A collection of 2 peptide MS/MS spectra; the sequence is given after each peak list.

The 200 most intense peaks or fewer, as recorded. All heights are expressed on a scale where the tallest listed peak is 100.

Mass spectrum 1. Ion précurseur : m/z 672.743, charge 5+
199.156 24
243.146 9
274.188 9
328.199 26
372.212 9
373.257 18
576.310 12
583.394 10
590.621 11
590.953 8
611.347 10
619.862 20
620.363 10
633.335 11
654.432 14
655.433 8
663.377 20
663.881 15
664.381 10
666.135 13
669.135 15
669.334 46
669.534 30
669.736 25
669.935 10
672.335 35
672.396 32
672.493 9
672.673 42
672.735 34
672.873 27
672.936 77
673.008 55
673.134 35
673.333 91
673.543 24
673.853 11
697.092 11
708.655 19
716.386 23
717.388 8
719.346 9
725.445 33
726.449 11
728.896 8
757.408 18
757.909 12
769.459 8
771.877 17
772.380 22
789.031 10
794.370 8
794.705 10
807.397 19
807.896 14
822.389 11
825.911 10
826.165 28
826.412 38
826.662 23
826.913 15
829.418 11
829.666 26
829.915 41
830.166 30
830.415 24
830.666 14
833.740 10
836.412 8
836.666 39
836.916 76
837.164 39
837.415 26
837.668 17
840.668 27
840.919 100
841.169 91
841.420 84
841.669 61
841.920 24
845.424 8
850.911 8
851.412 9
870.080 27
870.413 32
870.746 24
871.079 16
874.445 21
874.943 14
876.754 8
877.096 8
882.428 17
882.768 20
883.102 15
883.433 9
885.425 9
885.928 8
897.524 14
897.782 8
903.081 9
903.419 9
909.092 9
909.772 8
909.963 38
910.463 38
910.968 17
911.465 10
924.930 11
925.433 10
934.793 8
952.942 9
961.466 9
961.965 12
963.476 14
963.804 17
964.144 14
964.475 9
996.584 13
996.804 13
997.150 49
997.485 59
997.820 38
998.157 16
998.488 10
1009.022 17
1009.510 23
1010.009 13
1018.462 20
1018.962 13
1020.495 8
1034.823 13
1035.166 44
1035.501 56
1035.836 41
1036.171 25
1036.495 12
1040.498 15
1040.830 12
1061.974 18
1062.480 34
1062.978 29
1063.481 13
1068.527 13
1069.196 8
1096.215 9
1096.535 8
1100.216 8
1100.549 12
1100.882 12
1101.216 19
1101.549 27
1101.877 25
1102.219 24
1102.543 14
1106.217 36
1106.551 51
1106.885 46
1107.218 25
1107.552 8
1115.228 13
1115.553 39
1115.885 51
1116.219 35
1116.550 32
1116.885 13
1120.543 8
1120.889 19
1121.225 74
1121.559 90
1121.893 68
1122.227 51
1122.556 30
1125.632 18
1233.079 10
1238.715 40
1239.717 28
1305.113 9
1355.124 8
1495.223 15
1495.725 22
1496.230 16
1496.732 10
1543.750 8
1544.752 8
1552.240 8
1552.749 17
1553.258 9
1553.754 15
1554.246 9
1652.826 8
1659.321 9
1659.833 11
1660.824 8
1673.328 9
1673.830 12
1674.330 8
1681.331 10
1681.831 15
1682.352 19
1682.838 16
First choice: KLNIPADQVELSMGM[Oxidation]SADFQHAVEVGSTNVR [90%]; else KLNIPADQVELSM[Oxidation]GMSADFQHAVEVGSTNVR [10%]
Positional isomers that this scan does not fully resolve.
PTMs: oxidation on M15
Calculated mass: 3358.6286 Da
Matched intensity: 50%
Protein: Pyridoxal phosphate homeostasis protein (PLPBP, O94903)
Marked peaks, taking the likeliest candidate: 840.919 is parent++++ 13C, 673.333 is parent^5 13C3, 841.169 is parent++++ 13C2, 841.420 is parent++++ 13C3, 672.936 is parent^5 13C, 997.485 is c28+++ 13C, 1035.501 is c29+++ 13C, 997.150 is c28+++, 669.334 is parent-NH3^5, 1035.166 is c29+++, 1035.836 is c29+++ 13C2, 1238.715 is c11+, 997.820 is c28+++ 13C2, 909.963 is c17++, 910.463 is c17++ 13C, 673.134 is parent^5 13C2, 672.735 is parent^5, 1062.480 is z20++ 13C, 870.413 is y24+++ 13C, 669.534 is parent-NH3^5 13C, 1062.978 is z20++ 13C2, 1239.717 is c11+ 13C, 840.668 is parent++++, 870.080 is y24+++, 669.736 is parent-NH3^5 13C2, 1036.171 is c29+++ 13C3, 870.746 is y24+++ 13C2, 716.386 is z7+, 772.380 is z14++ 13C, 1495.725 is c28++ 13C, 874.445 is c16++, 663.377 is c12++, 882.768 is c24+++ 13C, 1018.462 is z19++, 619.862 is c11++, 807.397 is z15++, 757.408 is c14++, 1061.974 is z20++, 1125.632 is c10+, 373.257 is c3+, 882.428 is c24+++, 963.804 is c27+++ 13C, 1552.749 is c29++ 13C, 771.877 is z14++, 910.968 is c17++ 13C2, 1496.230 is c28++ 13C2, 998.157 is c28+++ 13C3, 871.079 is y24+++ 13C3, 883.102 is c24+++ 13C2, 669.135 is parent-H2O^5, 1553.754 is c29++ 13C3, 1495.223 is c28++, 663.881 is c12++ 13C, 654.432 is c6+, 964.144 is c27+++ 13C2, 963.476 is c27+++, 897.524 is c8+, 807.896 is z15++ 13C, 874.943 is c16++ 13C, 1063.481 is z20++ 13C3, 996.804 is z28+++, 1018.962 is z19++ 13C, 996.584 is c9+, 1034.823 is z29+++, 757.909 is c14++ 13C, 576.310 is y5+, 633.335 is y6+, 1659.833 is c15-H+, 794.705 is y22+++ 13C, 669.935 is parent-NH3^5 13C3, 620.363 is c11++ 13C, 583.394 is c5+, 611.347 is b11++, 789.031 is z22+++, 664.381 is c12++ 13C2, 1496.732 is c28++ 13C3, 911.465 is c17++ 13C3, 952.942 is z18++, 372.212 is z3+, 274.188 is y2+, 903.419 is z25+++ 13C, 903.081 is z25+++, 964.475 is c27+++ 13C3, 851.412 is z16++ 13C, 883.433 is c24+++ 13C3, 1553.258 is c29++ 13C2, 1096.535 is b20++, 1552.240 is c29++, 1543.750 is b29++, 655.433 is c6+ 13C, 717.388 is z7+H+, 850.911 is z16++, 877.096 is b24+++ 13C, 876.754 is b24+++, 728.896 is c13++, 909.772 is b25+++, 794.370 is y22+++, 1660.824 is c15-H+ 13C, 845.424 is z8+, 769.459 is c7+

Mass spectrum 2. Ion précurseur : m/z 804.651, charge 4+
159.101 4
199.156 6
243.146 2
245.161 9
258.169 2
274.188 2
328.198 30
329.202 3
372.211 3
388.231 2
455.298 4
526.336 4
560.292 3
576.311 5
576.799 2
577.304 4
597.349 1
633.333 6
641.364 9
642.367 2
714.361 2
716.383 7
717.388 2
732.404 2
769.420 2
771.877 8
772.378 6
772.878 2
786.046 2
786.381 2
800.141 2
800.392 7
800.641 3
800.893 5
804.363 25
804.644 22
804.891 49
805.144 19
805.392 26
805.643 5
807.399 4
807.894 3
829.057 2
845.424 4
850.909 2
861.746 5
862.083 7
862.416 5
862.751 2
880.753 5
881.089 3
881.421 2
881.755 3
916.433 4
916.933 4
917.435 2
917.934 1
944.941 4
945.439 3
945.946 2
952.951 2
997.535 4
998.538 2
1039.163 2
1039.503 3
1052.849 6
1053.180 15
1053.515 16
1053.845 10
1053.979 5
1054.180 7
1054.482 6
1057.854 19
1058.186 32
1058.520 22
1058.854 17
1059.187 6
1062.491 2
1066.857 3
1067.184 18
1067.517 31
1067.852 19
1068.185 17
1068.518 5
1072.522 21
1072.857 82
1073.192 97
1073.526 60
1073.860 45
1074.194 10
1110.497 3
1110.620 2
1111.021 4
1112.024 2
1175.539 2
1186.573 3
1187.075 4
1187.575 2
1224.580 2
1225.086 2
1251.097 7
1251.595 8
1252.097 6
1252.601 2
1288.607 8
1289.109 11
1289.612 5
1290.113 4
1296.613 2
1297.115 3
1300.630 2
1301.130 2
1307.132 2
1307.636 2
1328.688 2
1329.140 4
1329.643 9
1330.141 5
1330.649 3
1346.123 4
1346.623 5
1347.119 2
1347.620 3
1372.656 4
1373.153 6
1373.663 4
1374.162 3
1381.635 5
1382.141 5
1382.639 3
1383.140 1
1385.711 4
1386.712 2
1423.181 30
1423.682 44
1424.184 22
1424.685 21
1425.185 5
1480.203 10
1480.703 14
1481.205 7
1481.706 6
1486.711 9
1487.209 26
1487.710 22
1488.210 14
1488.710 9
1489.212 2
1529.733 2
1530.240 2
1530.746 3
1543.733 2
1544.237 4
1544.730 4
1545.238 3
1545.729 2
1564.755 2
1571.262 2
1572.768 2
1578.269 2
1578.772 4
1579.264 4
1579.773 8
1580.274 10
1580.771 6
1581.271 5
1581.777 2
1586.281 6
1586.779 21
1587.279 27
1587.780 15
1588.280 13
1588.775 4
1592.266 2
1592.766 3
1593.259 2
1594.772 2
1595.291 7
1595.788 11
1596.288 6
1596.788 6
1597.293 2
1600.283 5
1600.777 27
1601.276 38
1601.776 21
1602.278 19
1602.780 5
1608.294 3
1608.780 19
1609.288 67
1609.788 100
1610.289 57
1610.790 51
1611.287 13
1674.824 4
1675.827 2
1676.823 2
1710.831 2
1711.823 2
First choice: LNIPADQVELSMGMSADFQHAVEVGSTNVR [99%]
PTMs: none
Calculated mass: 3214.5387 Da
Matched intensity: 35%
Protein: Pyridoxal phosphate homeostasis protein (PLPBP, O94903)
Marked peaks: 804.891 is parent++++ 13C, 1423.682 is c27++ 13C, 1423.181 is c27++, 1487.209 is z28++ 13C, 805.392 is parent++++ 13C3, 1487.710 is z28++ 13C2, 1424.184 is c27++ 13C2, 804.644 is parent++++, 1424.685 is c27++ 13C3, 1072.522 is parent+++, 805.144 is parent++++ 13C2, 1480.703 is c28++ 13C, 1488.210 is z28++ 13C3, 1289.109 is z24++ 13C, 1480.203 is c28++, 1329.643 is c25++ 13C, 641.364 is c6+, 245.161 is c2+, 1486.711 is z28++, 1251.595 is c23++ 13C, 1288.607 is z24++, 771.877 is z14++, 800.392 is parent-NH3++++, 716.383 is z7+, 1251.097 is c23++, 1481.205 is c28++ 13C2, 633.333 is y6+, 772.378 is z14++ 13C, 1481.706 is c28++ 13C3, 1373.153 is c26++ 13C, 1252.097 is c23++ 13C2, 800.893 is parent-NH3++++ 13C2, 1346.623 is z25++ 13C, 1382.141 is z26++ 13C, 1330.141 is c25++ 13C2, 576.311 is y5+, 1602.780 is c15-H+, 1381.635 is z26++, 1289.612 is z24++ 13C2, 1372.656 is c26++, 1329.140 is c25++, 1544.237 is z29++ 13C, 1290.113 is z24++ 13C3, 1544.730 is z29++ 13C2, 159.101 is z1+, 526.336 is c5+, 1674.824 is c16+, 1187.075 is c22++ 13C, 1385.711 is c13+, 997.535 is c9+, 1346.123 is z25++, 455.298 is c4+, 916.933 is z17++ 13C, 807.399 is z15++, 1373.663 is c26++ 13C2, 944.941 is z18++, 845.424 is z8+, 916.433 is z17++, 1186.573 is c22++, 1382.639 is z26++ 13C2, 945.439 is z18++ 13C, 800.641 is parent-NH3++++ 13C, 807.894 is z15++ 13C, 1530.746 is c29++ 13C2, 1374.162 is c26++ 13C3, 560.292 is z5+, 1297.115 is y24++ 13C, 1347.620 is z25++ 13C3, 1545.238 is z29++ 13C3, 1330.649 is c25++ 13C3, 372.211 is z3+, 1300.630 is c24++, 1530.240 is c29++ 13C, 576.799 is z11++, 1675.827 is c16+ 13C, 1224.580 is z23++, 800.141 is parent-H2O++++, 1252.601 is c23++ 13C3, 1225.086 is z23++ 13C, 717.388 is z7+H+, 1347.119 is z25++ 13C2, 769.420 is c7+, 388.231 is y3+, 258.169 is z2+, 772.878 is z14++ 13C2, 1110.620 is c10+, 274.188 is y2+, 945.946 is z18++ 13C2, 1543.733 is z29++, 1529.733 is c29++, 642.367 is c6+ 13C, 952.951 is y18++, 1296.613 is y24++, 998.538 is c9+ 13C, 1386.712 is c13+ 13C, 1187.575 is c22++ 13C2, 850.909 is z16++, 1328.688 is c12+, 917.435 is z17++ 13C2, 714.361 is z13++, 1676.823 is c16+ 13C2, 732.404 is y7+, 1301.130 is c24++ 13C, 917.934 is z17++ 13C3, 1383.140 is z26++ 13C3

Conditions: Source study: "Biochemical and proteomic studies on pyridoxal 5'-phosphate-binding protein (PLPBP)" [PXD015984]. Derived from Homo sapiens. Structural study of the conserved pyridoxal 5'-phosphate-binding protein (PLPBP, PROSC) using cross-linking mass spectrometry. The protein was cross-linked with DSSO at two ratios, and the dimer and monomer forms were analysed by EThcD or MS3-based acquisition. enzyme=trypsin. The peptide ions were fragmented by EThcD; the mass spectrometer was Orbitrap Fusion ETD.